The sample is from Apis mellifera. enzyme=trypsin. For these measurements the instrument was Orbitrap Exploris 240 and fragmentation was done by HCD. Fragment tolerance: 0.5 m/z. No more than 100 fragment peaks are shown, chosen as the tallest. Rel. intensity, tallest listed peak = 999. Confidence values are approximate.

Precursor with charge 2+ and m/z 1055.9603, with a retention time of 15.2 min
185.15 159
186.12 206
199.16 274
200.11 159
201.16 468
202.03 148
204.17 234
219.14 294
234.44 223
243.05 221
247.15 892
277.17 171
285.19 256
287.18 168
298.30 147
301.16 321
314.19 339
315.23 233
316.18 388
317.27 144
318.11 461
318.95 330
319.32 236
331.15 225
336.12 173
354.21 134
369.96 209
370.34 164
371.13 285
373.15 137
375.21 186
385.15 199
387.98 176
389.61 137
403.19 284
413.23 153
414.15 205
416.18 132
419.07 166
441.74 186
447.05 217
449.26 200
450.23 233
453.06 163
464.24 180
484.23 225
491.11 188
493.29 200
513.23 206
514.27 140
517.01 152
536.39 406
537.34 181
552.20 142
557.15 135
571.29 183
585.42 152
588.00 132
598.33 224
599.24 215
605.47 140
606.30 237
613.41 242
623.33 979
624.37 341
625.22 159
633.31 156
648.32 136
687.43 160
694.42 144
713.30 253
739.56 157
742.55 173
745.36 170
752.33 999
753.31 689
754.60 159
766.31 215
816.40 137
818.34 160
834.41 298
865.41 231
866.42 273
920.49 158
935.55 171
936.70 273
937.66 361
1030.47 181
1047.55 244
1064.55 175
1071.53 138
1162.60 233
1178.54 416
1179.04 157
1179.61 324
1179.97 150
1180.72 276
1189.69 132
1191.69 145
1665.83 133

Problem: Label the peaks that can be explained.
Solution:
* 219.14 = a2
* 234.44 = y2
* 247.15 = b2
* 318.11 = b3
* 447.05 = b4
* 449.26 = y4
* 536.39 = y5
* 537.34 = y5 isotope
* 606.30 = y6-NH3
* 623.33 = y6
* 624.37 = y6 isotope
* 752.33 = y7
* 816.40 = b8-H2O
* 834.41 = b8
* 865.41 = y8
* 936.70 = y9
* 1030.47 = b10-NH3
* 1064.55 = y10
* 1178.54 = y11

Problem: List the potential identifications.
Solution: MDAESDGQVNQAIESSNTSK
Estimated confidence: 99%
Could also be: none in contention